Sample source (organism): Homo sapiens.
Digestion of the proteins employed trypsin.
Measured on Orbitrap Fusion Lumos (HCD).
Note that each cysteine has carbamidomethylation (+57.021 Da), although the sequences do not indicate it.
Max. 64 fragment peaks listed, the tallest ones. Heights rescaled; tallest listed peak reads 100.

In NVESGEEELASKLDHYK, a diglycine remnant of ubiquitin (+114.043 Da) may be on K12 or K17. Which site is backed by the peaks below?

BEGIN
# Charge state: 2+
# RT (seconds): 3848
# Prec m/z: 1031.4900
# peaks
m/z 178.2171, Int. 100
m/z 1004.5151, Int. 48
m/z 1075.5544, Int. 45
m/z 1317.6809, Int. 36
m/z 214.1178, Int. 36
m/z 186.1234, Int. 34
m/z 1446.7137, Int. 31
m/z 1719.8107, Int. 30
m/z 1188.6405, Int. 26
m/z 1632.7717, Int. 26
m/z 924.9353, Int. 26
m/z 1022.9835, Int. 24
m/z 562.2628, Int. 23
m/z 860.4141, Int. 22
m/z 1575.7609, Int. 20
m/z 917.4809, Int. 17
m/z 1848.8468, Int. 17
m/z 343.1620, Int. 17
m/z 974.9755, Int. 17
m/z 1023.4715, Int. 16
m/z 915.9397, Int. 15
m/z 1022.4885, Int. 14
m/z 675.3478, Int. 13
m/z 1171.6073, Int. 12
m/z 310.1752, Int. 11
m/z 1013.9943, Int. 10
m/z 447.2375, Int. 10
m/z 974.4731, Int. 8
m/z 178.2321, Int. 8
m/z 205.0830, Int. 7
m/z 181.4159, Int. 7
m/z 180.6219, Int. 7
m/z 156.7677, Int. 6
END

The site of modification is K12; the peptide is NVESGEEELASK[+114.0429]LDHYK. K12 fits y2+ at 310.1752, y4+ at 562.2628 and y5+ at 675.3478; the alternative, K17, fails to.

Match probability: 0.99
What each peak is:
a2+	186.1234
b2+	214.1178
y2+	310.1752
b3+	343.1620
y3+	447.2375
y4+	562.2628
y5+	675.3478
y14++	860.4141
y15-H2O++	915.9397
y6+	917.4809
y15++	924.9353
y16++	974.4731
y16++ isotope	974.9755
y7+	1004.5151
p-H2O++	1022.4885
p-NH3++	1022.9835
y8+	1075.5544
y9-NH3+	1171.6073
y9+	1188.6405
y10+	1317.6809
y11+	1446.7137
y12+	1575.7609
y13+	1632.7717
y14+	1719.8107
y15+	1848.8468